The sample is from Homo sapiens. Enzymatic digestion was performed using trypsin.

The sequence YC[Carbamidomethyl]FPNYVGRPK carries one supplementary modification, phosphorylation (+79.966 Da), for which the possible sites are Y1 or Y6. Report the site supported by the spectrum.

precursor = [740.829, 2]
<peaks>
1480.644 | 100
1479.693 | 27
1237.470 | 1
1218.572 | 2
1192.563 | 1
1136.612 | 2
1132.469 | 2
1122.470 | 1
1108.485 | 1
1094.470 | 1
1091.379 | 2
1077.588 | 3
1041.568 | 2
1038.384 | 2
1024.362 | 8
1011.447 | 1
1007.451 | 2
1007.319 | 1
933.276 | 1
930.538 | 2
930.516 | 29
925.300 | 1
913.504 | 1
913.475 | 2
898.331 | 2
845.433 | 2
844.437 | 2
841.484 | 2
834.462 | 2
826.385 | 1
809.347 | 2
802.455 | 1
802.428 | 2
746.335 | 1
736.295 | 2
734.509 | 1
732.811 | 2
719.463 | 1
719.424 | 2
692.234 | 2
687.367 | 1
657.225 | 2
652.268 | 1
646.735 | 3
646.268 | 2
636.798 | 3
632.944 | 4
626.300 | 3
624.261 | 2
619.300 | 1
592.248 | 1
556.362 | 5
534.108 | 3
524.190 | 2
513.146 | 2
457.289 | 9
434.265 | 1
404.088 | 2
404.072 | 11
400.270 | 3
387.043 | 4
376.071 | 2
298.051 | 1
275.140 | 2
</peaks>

Take b2+ at 404.072, y8+ at 930.516 and y9+ at 1077.588: this evidence fits Y1 and not Y6. It is on Y1, making the peptide Y[Phospho]C[Carbamidomethyl]FPNYVGRPK.

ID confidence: 99%
Ions assigned: 1480.644: parent+ | 930.516: y8+ | 404.072: b2+ | 457.289: y4+ | 1024.362: b7+ | 556.362: y5+ | 1077.588: y9+ | 400.270: y3+ | 376.071: a2+ | 913.475: y8-NH3+ | 719.424: y6+ | 925.300: b6+ | 1237.470: b9+ | 1007.319: b7-NH3+ | 619.300: y10++